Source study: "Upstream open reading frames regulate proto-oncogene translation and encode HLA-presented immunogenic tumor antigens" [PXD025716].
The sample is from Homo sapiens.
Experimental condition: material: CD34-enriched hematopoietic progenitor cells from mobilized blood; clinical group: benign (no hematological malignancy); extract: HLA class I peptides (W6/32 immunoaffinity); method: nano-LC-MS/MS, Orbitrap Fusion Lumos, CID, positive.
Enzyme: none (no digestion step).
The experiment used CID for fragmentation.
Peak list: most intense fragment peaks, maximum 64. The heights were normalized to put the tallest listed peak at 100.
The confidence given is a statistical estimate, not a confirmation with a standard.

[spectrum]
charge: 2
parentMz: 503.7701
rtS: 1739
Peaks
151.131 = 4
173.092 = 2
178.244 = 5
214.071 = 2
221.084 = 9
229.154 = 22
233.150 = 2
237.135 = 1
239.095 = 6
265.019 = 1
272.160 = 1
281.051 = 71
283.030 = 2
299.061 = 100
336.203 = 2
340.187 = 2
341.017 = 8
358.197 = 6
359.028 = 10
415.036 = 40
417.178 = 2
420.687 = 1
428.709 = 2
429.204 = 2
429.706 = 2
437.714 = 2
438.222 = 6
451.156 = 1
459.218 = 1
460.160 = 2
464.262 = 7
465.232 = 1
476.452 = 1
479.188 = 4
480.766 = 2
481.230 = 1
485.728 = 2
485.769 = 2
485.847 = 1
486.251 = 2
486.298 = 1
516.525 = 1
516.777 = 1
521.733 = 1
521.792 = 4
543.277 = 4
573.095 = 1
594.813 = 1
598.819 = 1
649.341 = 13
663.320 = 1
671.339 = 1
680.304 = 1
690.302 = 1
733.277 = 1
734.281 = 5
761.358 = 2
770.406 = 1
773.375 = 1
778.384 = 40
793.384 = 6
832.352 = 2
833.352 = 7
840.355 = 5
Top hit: VHVQGQEPL (prob. 0.99)
PTMs: none; Chemical formula: C44H71N13O14; Precursor mass error: +1.3 ppm; Bonds covered: 7 of 8; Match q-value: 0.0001
Annotated peaks:
y2 229.154
b2 237.135
b3 336.203
y3-H2O 340.187
y3 358.197
b8-NH3++ 429.706
b8++ 438.222
b4 464.262
y4 486.251
y5 543.277
b6 649.341
y6 671.339
b7-NH3 761.358
y7 770.406
b7 778.384